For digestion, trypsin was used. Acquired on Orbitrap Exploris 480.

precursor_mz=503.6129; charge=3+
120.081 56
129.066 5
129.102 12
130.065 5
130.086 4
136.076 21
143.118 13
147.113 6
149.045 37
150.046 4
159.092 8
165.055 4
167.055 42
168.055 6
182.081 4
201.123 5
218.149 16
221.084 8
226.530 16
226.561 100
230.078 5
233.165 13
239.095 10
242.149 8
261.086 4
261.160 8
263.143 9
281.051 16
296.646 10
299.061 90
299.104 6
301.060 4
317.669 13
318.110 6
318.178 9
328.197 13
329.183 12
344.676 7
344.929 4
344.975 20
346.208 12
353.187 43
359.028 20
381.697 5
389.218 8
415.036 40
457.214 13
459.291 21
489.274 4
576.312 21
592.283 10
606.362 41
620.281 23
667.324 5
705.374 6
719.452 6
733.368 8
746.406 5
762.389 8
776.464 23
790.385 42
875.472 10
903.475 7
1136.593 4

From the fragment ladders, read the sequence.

Precursor m/z 503.6129, charge 3+, neutral mass 1507.817 Da.

y series, read from the C-terminus, starting from water plus a proton (19.018):
y1 147.113: +128.095 = K
y2 218.149: +71.036 = A
y3 346.208: +128.059 = Q
y4 459.291: +113.083 = L/I
y5 606.362: +147.071 = F
y6 719.452: +113.090 = L/I
y7 776.464: +57.012 = G
Beyond the last y ion, up to the whole peptide (MH+): 732.36 = an unassigned stretch

b series (read from the N-terminus; start 1.007, a proton):
b? 129.066: +128.059 = tentatively Q, or A + G, order unknown
b? 457.214: +328.148 = an unassigned stretch
b? 620.281: +163.067 = Y
b? 733.368: +113.087 = L/I
b? 790.385: +57.017 = G
b? 903.475: +113.090 = L/I

Reading, N- to C-terminus: [128.059 Da][328.148 Da]YLGLFLQAK (unresolved stretches are given as masses). Mass does not tell L from I, so L stands for either.

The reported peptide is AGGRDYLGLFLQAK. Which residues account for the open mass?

The gap of 128.059 is AG, calculated 128.059.
The gap of 328.148 is GRD, calculated 328.150.
Whole peptide: calculated 1507.815 Da, measured 1507.817.

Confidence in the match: very high
Annotated peaks:
mz,ion
147.113,y1
218.149,y2
346.208,y3
459.291,y4
606.362,y5
719.452,y6
776.464,y7
129.066,b2
457.214,b5
620.281,b6
733.368,b7
790.385,b8
903.475,b9
129.102,y1-H2O
130.086,y1-NH3
201.123,y2-NH3
328.197,y3-H2O
329.183,y3-NH3
592.283,a6
705.374,a7
762.389,a8
875.472,a9
389.218,internal FLQ
120.081,immonium F
136.076,immonium Y